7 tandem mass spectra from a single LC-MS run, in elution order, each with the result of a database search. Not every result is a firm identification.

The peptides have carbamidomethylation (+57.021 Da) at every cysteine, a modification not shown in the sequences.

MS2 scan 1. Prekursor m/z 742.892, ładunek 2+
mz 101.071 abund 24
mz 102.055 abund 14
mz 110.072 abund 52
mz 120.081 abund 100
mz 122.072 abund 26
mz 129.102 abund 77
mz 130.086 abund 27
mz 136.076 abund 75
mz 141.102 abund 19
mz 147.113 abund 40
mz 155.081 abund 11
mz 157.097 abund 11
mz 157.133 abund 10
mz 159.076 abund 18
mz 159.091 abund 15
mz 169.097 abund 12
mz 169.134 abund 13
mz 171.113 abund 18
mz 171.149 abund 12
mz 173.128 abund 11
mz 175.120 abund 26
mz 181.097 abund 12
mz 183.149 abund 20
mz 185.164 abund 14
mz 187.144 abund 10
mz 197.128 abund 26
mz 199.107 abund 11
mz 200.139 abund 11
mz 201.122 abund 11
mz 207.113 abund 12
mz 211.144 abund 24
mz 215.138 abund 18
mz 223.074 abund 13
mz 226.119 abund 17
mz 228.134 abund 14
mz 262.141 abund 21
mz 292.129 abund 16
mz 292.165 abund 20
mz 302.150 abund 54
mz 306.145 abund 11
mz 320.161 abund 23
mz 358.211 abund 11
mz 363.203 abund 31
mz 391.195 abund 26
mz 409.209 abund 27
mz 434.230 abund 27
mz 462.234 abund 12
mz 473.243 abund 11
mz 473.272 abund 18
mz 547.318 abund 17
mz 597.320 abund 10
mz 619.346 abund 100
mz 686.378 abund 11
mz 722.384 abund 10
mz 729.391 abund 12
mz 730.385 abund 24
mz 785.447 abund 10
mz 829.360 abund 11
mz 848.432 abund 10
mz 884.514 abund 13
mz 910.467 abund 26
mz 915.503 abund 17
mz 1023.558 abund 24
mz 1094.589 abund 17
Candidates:
1. [Formyl]-KYAALYQPLFDK | medium, 80%
2. K[Formyl]YAALYQPLFDK | very low, 10%
The doubt is over which residue is modified.
Matched peaks, assuming the first: immonium Q at 101.071, immonium F at 120.081, a1 at 129.102, y1-NH3 at 130.086, immonium Y at 136.076, y1 at 147.113, b1 at 157.097, internal PL-CO at 183.149, internal PL at 211.144, internal QP at 226.119, y2 at 262.141, internal YQ at 292.129, a2 at 292.165, b2-H2O at 302.150, internal YAA at 306.145, b2 at 320.161, internal PLF at 358.211, a3 at 363.203, b3 at 391.195, y3 at 409.209, b4 at 462.234, b8-H2O²⁺ at 473.243, y5 at 619.346, y6-H2O at 729.391, y6-NH3 at 730.385, b7-H2O at 848.432, y7 at 910.467, y8 at 1023.558, y9 at 1094.589

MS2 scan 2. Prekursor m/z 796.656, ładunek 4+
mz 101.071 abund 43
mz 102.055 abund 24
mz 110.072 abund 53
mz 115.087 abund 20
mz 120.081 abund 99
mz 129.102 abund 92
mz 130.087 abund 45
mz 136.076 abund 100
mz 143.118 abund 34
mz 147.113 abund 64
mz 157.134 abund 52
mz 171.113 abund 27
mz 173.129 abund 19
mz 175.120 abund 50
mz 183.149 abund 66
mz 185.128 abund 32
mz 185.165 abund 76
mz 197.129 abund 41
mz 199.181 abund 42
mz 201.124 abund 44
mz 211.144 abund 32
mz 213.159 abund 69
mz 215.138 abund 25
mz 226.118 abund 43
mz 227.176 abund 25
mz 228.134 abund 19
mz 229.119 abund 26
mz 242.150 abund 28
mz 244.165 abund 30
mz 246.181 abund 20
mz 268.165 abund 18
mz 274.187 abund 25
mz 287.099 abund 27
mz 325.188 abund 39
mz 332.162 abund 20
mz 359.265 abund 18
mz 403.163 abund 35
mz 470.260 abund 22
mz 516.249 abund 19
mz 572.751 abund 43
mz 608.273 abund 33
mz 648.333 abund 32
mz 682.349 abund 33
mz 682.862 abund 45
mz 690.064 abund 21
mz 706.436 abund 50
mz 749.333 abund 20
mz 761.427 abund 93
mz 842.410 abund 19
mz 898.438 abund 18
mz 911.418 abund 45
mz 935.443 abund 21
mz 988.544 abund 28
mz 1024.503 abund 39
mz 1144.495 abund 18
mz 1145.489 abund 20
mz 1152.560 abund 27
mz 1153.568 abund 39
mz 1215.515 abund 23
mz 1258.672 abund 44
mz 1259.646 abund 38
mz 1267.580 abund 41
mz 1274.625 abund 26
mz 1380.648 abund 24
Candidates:
1. AIM[Oxidation]GSGKEDYTGKDVLILGGGDGGILCEIVK isolated at M+2 | fairly high, 90%
Modified residues: oxidation on M3
Theoretical neutral mass: 3180.6047 Da
Matched intensity: 33%
Matched peaks: immonium E at 102.055, y1-H2O at 129.102, y1-NH3 at 130.087, immonium Y at 136.076, y1 at 147.113, a2 at 157.134, b2 at 185.128, internal LGG at 228.134, y2 at 246.181, b3-CH4SO at 268.165, internal GGGD at 287.099, b4-CH4SO at 325.188, b3 at 332.162, y3 at 359.265, internal LCE at 403.163, internal ILCE at 516.249, y5 at 648.333, y6 at 761.427, y9 at 988.544, y13 at 1274.625

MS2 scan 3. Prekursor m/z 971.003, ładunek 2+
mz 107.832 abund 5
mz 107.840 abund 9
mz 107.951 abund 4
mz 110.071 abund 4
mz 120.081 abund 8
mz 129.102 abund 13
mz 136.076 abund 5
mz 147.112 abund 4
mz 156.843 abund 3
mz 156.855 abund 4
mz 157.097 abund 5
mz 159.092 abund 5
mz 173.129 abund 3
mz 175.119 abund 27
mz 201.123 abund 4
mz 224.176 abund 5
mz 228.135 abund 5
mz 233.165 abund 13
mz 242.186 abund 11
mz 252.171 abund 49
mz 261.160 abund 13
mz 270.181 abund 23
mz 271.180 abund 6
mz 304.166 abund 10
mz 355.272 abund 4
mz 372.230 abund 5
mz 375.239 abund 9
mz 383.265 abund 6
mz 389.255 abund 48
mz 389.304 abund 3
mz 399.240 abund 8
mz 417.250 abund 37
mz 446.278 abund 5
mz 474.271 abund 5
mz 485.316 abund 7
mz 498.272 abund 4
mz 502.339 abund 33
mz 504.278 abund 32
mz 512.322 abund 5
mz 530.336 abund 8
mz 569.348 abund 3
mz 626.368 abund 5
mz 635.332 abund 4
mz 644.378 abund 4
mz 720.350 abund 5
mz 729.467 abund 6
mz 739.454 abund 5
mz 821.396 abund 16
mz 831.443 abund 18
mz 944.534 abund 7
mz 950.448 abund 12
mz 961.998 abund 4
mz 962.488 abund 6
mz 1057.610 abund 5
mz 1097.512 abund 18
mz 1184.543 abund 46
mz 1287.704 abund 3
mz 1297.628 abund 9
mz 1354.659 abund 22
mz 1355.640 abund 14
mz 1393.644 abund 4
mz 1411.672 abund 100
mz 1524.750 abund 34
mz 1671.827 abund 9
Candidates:
1. [Formyl]-KLFIGGLSFETTDESLR | medium, 80%
2. K[Formyl]LFIGGLSFETTDESLR | very low, 10%
The doubt is over which residue is modified.
Matched peaks, assuming the first: immonium F at 120.081, a1 at 129.102, b1 at 157.097, internal LS-CO at 173.129, y1 at 175.119, internal LS at 201.123, internal IGG at 228.135, internal LF-CO at 233.165, a2 at 242.186, b2-H2O at 252.171, internal LF at 261.160, b2 at 270.181, y2-NH3 at 271.180, y3 at 375.239, a3 at 389.255, b3-H2O at 399.240, b3 at 417.250, a4 at 502.339, y4 at 504.278, b4-H2O at 512.322, b4 at 530.336, b5-H2O at 569.348, b6-H2O at 626.368, b6 at 644.378, y6 at 720.350, b7-H2O at 739.454, y7 at 821.396, y8 at 950.448, prec-H2O²⁺ at 961.998, prec-NH3²⁺ at 962.488, y9 at 1097.512, y10 at 1184.543, y11 at 1297.628, y12 at 1354.659, y13-H2O at 1393.644, y13 at 1411.672, y14 at 1524.750, y15 at 1671.827

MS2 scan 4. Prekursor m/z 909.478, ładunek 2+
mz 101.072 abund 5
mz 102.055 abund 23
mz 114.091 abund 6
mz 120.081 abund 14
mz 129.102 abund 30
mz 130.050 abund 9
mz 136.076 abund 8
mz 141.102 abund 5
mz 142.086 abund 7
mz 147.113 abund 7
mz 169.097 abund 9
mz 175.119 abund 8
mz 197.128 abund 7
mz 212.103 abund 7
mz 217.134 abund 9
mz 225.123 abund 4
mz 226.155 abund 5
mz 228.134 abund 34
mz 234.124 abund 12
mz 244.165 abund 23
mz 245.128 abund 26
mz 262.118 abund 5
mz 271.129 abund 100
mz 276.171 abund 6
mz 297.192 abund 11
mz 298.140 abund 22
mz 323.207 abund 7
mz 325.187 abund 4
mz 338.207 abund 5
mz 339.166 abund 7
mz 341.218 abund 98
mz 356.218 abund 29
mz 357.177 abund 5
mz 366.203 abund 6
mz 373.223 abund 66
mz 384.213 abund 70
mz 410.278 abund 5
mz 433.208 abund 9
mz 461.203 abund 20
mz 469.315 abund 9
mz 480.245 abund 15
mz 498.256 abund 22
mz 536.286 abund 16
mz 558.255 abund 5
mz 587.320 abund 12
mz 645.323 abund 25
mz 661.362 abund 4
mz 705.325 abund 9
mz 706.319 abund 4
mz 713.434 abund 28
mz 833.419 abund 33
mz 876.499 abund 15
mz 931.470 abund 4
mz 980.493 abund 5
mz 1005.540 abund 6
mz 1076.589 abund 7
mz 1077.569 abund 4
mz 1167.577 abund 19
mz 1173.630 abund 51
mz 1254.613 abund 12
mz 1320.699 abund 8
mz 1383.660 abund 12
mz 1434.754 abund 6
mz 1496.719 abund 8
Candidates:
1. [Formyl]-IEINFPAEYPFKPPK | fairly high, 85%
Modified residues: formylation on the N-terminus
Theoretical neutral mass: 1816.9400 Da
Matched intensity: 82%
Matched peaks: immonium E at 102.055, a1 at 114.091, immonium F at 120.081, y1-H2O at 129.102, immonium Y at 136.076, internal PA-CO at 141.102, b1 at 142.086, y1 at 147.113, internal PA at 169.097, internal FP-CO at 217.134, y2-H2O at 226.155, internal IN at 228.134, internal NF-CO at 234.124, y2 at 244.165, internal FP at 245.128, internal NF at 262.118, b2 at 271.129, internal FK at 276.171, internal PAE at 298.140, y3-H2O at 323.207, internal EIN-H2O at 339.166, y3 at 341.218, a3 at 356.218, internal EIN at 357.177, b3-H2O at 366.203, internal PFK at 373.223, b3 at 384.213, internal PAEY at 461.203, y4 at 469.315, b4-H2O at 480.245, b4 at 498.256, internal YPFK at 536.286, internal PAEYP at 558.255, y10²⁺ at 587.320, b5 at 645.323, internal PAEYPF at 705.325, y6 at 713.434, y7 at 876.499, y8 at 1005.540, y10 at 1173.630, y11 at 1320.699, y12 at 1434.754

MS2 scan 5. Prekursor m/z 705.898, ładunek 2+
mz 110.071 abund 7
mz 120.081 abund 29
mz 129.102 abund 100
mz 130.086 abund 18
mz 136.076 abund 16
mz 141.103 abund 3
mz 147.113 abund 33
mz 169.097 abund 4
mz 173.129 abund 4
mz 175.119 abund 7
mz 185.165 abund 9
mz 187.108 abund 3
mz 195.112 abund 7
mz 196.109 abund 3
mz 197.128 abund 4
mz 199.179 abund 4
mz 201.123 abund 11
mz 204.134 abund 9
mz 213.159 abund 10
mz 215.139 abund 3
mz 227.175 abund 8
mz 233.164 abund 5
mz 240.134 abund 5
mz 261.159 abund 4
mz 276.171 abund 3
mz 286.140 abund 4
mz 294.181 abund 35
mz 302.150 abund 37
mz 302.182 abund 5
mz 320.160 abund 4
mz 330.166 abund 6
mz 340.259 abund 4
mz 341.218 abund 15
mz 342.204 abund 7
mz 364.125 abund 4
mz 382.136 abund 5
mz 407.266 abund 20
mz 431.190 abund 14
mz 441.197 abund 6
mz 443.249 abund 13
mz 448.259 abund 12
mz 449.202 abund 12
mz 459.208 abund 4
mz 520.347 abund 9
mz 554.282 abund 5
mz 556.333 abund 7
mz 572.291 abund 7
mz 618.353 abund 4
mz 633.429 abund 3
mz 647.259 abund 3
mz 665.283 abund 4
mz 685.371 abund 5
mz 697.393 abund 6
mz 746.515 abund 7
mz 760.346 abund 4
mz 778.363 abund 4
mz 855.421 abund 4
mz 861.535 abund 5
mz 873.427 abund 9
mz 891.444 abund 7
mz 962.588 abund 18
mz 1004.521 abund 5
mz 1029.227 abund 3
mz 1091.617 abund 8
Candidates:
1. [Formyl]-YKETDLLILFK | fairly high, 90%
Modified residues: formylation on the N-terminus
Theoretical neutral mass: 1409.7806 Da
Matched intensity: 73%
Matched peaks: immonium F at 120.081, y1-H2O at 129.102, y1-NH3 at 130.086, immonium Y at 136.076, y1 at 147.113, internal LL-CO at 199.179, internal LL at 227.175, internal LF-CO at 233.164, internal LF at 261.159, y2-H2O at 276.171, y2 at 294.181, b2-H2O at 302.150, b2 at 320.160, internal TDL at 330.166, internal LLI at 340.259, internal DLL at 342.204, y3 at 407.266, b3-H2O at 431.190, internal TDLL at 443.249, b3 at 449.202, internal ETDL at 459.208, y4 at 520.347, y5 at 633.429, b5-H2O at 647.259, b5 at 665.283, prec-NH3²⁺ at 697.393, y6 at 746.515, b6-H2O at 760.346, b6 at 778.363, y7 at 861.535, b7-H2O at 873.427, b7 at 891.444, y8 at 962.588, b8 at 1004.521, y9 at 1091.617

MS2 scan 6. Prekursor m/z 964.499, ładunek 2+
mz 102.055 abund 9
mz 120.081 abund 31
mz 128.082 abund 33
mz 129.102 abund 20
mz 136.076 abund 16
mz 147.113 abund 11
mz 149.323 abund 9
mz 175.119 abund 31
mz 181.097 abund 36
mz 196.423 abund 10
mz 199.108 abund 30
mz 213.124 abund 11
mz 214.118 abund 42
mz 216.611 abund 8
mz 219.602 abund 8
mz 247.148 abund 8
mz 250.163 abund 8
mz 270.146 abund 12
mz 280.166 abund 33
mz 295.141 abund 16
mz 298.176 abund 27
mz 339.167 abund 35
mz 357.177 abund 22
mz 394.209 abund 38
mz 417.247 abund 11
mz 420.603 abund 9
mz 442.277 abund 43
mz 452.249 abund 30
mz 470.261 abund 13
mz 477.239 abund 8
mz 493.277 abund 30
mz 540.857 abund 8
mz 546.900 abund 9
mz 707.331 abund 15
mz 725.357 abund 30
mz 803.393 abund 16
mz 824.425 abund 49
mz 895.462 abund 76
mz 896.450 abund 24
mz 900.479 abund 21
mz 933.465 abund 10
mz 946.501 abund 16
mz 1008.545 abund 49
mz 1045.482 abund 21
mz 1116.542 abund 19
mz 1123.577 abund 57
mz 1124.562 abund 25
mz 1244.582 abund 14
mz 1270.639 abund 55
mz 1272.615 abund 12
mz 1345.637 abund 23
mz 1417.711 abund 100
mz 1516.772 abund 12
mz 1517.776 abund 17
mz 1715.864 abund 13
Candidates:
1. VNPTVFFDIAVD[Dehydrated]GEPLGR | medium, 70%
2. VNPTVFFDIAVDGE[Dehydrated]PLGR | very low, 20%
The doubt is over which residue is modified.
Matched peaks, assuming the first: immonium E at 102.055, immonium F at 120.081, y1 at 175.119, internal PT-H2O at 181.097, internal PT at 199.108, b2 at 214.118, internal PTV-H2O at 280.166, internal PTV at 298.176, b4-H2O at 394.209, y4 at 442.277, b5-H2O at 493.277, y7 at 725.357, y8 at 824.425, y9 at 895.462, y10 at 1008.545, y11 at 1123.577, y12 at 1270.639, y13 at 1417.711, y14 at 1516.772, y14 M+1 at 1517.776

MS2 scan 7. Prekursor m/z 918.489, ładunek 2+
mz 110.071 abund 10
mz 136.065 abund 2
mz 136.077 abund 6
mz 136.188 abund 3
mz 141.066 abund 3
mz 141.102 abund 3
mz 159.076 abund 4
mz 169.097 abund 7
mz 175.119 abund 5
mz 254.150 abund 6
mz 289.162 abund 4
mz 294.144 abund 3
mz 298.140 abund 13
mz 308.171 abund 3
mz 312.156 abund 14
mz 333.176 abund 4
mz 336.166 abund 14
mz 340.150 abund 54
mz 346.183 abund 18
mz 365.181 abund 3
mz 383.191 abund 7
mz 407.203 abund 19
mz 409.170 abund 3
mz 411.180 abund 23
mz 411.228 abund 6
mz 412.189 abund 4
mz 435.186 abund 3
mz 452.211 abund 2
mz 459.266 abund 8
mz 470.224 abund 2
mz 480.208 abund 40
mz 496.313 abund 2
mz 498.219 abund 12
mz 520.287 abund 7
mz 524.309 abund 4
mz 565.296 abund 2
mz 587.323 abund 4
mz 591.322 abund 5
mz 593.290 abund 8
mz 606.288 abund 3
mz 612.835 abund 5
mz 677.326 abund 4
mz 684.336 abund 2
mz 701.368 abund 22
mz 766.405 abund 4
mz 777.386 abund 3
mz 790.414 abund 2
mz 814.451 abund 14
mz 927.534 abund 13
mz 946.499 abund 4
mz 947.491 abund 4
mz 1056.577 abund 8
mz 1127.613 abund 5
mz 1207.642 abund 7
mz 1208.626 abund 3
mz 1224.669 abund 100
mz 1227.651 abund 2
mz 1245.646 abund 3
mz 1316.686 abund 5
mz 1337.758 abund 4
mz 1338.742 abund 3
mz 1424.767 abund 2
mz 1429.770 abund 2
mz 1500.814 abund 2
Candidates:
1. [Formyl]-VAHALAEGLGVIACIGEK | fairly high, 85%
Modified residues: formylation on the N-terminus
Theoretical neutral mass: 1834.9611 Da
Matched intensity: 17%
Matched peaks: immonium H at 110.071, a3 at 308.171, y3 at 333.176, b3 at 336.166, b4 at 407.203, b5 at 520.287, b6 at 591.322, y5 at 606.288, y6 at 677.326, b8 at 777.386, y7 at 790.414, y9 at 946.499, b10 at 947.491, y12 at 1245.646, y13 at 1316.686, y14 at 1429.770, y15 at 1500.814

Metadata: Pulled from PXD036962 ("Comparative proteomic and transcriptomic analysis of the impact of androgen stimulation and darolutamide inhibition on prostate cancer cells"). Species of origin: Homo sapiens. Experimental condition: strain: VCaP; material: prostate cancer cell line. The digesting enzyme was trypsin. The fragmentation method was HCD, and the measurements were made on Q Exactive Plus.